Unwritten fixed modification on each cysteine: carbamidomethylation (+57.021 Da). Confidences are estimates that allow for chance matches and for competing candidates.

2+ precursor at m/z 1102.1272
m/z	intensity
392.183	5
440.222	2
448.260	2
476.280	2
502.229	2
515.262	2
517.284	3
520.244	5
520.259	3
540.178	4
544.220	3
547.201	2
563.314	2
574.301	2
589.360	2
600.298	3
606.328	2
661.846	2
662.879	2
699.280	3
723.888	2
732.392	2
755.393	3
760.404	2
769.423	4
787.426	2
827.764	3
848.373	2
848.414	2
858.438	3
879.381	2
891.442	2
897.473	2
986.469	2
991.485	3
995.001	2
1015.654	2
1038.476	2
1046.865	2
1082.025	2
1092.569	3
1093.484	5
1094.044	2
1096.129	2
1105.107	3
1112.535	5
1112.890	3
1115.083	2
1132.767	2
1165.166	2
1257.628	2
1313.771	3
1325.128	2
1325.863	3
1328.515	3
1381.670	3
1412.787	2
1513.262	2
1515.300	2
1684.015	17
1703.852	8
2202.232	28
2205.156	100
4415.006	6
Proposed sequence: IDYQPFDPVLLLSLISTIR
Confidence: strong, 90%
Chemical formula: C104H167N23O29; Bonds covered: 6 of 18; From protein: procollagen-lysine 5-dioxygenase (EDS130_LOCUS8857, A0A815BXE5); Residues whose order the peaks leave open: I1-Y3, P5-D7, P8-L10, L11-L14, S16-R19
Peak labels: 392.183 (b3), 476.280 (y4), 502.229 (b4-H2O), 520.244 (b4), 589.360 (y5), 879.381 (b7), 1015.654 (y9), 1684.015 (y15)

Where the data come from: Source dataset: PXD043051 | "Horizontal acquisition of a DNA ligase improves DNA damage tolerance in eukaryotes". Material from Adineta vaga was analysed. Recorded for this sample: material: whole animal soluble protein extract. The peptides come from proteins digested with trypsin. Spectra from timsTOF Pro.